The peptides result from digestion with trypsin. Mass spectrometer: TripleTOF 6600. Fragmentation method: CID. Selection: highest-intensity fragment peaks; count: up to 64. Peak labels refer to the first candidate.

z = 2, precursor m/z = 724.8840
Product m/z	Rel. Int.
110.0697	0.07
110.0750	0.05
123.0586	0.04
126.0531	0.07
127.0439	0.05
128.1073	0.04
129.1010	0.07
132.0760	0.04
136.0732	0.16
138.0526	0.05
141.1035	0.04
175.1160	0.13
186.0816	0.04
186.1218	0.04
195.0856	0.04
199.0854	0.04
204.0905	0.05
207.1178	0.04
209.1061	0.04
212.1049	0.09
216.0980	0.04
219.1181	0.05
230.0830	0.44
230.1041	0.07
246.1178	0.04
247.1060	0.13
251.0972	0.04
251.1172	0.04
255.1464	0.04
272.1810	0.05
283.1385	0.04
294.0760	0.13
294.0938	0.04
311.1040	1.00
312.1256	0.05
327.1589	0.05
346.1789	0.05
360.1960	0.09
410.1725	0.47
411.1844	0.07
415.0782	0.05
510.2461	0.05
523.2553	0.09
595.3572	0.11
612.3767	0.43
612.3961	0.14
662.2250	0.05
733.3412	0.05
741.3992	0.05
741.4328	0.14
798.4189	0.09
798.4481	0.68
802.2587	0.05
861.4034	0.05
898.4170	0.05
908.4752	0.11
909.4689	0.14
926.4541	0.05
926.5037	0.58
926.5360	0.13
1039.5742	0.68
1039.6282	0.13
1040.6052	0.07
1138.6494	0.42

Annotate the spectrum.
y1 +R at 175.12, y6 at 612.38, y7 +E at 741.43, y8 +G at 798.45, y9 +Q at 926.50, y10 +I at 1039.57, y11 +V at 1138.65, b2 +YM(+15.99) at 311.10, b3 +V at 410.17, b4 +I at 523.26, y6-NH3 at 595.36, y9-H2O at 908.48, y9-NH3 at 909.47, b2-CH4SO at 247.11, internal M(+15.99)VI at 360.20, Imm-Y at 136.07

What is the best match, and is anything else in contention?
YM(+15.99)VIQGEPGAVIR
Probability correct: 99%
Not ruled out: nothing close